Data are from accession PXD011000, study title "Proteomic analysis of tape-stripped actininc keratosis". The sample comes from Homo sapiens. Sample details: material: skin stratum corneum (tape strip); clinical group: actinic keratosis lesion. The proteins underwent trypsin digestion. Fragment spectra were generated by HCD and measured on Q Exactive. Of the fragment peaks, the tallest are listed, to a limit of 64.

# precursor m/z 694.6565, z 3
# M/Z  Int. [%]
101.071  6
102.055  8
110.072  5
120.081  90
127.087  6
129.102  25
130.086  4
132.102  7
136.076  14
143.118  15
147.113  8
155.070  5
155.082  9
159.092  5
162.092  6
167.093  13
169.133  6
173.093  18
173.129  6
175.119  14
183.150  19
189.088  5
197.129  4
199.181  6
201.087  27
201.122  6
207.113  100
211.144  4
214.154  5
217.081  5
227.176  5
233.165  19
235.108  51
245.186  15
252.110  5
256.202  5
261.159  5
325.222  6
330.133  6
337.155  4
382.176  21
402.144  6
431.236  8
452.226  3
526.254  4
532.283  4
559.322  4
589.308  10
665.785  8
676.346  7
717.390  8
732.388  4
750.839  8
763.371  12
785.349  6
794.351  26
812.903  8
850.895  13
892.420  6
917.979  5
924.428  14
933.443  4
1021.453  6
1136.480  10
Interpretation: SFFISLGH[Carbamidomethyl]DEESSGTGAQR
Assignment confidence: favoured, 70%
Runners-up: -
What each peak is: 175.119 is y(1) | 431.236 is y(4) | 532.283 is y(5) | 589.308 is y(6) | 763.371 is y(8) | 892.420 is y(9) | 1021.453 is y(10) | 1136.480 is y(11) | 665.785 is y(12)²⁺ | 750.839 is y(14)²⁺ | 794.351 is y(15)²⁺ | 850.895 is y(16)²⁺ | 924.428 is y(17)²⁺ | 235.108 is b(2) | 382.176 is b(3) | 785.349 is y(15)-H2O²⁺ | 207.113 is a(2) | 173.129 is internal IS-CO | 189.088 is internal ES-CO | 201.122 is internal IS | 217.081 is internal ES | 233.165 is internal FI-CO | 252.110 is internal GH[Carbamidomethyl] | 261.159 is internal FI | 452.226 is internal SLGH[Carbamidomethyl] | 101.071 is Q immonium | 102.055 is E immonium | 110.072 is H immonium | 120.081 is F immonium